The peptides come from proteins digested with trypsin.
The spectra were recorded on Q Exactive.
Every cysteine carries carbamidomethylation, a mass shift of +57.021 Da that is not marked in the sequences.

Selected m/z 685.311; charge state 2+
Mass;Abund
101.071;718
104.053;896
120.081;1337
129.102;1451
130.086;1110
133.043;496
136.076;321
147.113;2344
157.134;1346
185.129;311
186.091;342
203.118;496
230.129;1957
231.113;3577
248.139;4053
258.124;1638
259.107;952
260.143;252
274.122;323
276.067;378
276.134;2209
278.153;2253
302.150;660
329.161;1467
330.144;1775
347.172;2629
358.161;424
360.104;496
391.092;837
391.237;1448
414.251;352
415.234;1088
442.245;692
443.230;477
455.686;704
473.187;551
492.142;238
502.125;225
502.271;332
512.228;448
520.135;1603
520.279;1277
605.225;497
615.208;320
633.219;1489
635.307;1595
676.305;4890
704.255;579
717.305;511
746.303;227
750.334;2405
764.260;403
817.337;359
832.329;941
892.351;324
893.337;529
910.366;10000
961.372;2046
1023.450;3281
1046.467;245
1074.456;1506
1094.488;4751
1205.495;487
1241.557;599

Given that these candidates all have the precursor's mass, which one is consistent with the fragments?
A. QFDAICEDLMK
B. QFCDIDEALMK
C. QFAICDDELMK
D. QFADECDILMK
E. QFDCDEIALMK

C, i.e. QFAICDDELMK. Per candidate, the matched b and y ions number 7 for A, 6 for B, 14 for C, 9 for D and 6 for E.

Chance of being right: 99%
Fragment annotation:
y7	910.366
precursor-H2O²⁺	676.305
y9	1094.488
a2	248.139
y8	1023.450
b3	347.172
y6	750.334
y1	147.113
y2	278.153
b2	276.134
b8-H2O	961.372
b3-NH3	330.144
b2-H2O	258.124
int CDDE	520.135
y5	635.307
b9-H2O	1074.456
b3-H2O	329.161
y1-H2O	129.102
y3	391.237
int AI-CO	157.134
Imm-F	120.081
y4	520.279
y1-NH3	130.086
b2-NH3	259.107
b7-H2O	832.329
Imm-M	104.053
int CDD	391.092
a1	101.071
y7²⁺	455.686
b4-H2O	442.245
y10	1241.557
int DDEL	473.187
y7-NH3	893.337
b6-H2O	717.305
Imm-C(cam)	133.043
int DDE	360.104
b10-H2O	1205.495
b4-NH3	443.230
y8²⁺	512.228
int DEL	358.161
int CD	276.067
y4-H2O	502.271
y7-H2O	892.351
int IC	274.122
int AI	185.129
y2-H2O	260.143